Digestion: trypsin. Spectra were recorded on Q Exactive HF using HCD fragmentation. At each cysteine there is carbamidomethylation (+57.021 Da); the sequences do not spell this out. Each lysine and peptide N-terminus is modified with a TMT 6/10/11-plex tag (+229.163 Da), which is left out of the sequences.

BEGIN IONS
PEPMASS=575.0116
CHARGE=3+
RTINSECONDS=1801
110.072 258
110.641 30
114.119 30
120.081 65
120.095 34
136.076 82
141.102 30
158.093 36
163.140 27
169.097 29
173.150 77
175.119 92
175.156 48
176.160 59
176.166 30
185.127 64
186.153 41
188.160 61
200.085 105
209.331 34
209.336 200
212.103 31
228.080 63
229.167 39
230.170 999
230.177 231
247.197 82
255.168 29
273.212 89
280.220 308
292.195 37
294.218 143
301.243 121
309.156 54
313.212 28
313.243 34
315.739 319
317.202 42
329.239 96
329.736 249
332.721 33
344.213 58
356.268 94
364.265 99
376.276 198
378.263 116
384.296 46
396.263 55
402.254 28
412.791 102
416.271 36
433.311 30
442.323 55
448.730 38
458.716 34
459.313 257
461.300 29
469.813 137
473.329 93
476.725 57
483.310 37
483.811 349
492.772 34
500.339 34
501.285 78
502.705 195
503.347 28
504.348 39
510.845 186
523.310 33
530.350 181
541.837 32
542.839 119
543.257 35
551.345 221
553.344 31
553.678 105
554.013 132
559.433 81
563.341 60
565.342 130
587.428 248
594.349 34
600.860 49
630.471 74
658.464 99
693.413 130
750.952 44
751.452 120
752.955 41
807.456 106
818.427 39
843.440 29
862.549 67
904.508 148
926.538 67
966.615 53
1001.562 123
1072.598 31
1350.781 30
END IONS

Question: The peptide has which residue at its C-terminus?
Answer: Residue: lysine (K).

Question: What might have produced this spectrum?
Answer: KAPPNYAM(ox)K [99%]

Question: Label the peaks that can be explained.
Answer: 136.076 Imm-Y | 230.170 cleaved tag | 294.218 b1^2 | 329.736 b2^2 | 376.276 y1 | 378.263 b3^2 | 459.313 y2-CH4SO | 483.811 b5^2 | 523.310 y2 | 530.350 y3-CH4SO | 553.678 precursor-CH4SO^3 | 554.013 precursor-CH4SO^3 iso1 | 559.433 a1 | 565.342 b6^2 | 587.428 b1 | 594.349 y3 | 600.860 b7^2 | 630.471 a2 | 658.464 b2 | 693.413 y4-CH4SO | 807.456 y5-CH4SO | 904.508 y6-CH4SO | 966.615 b5 | 1001.562 y7-CH4SO | 1072.598 y8-CH4SO

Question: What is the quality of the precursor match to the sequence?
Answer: Calc. m/z 575.0108, error +1.3 ppm.

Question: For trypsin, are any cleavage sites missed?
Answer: Number missed: 1, directly after K1.

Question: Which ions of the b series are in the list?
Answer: b1, b2, b3, b5, b6 and b7.

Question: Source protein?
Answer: RNA polymerase-associated protein RTF1 homolog (RTF1, Q92541), residues 504 to 512.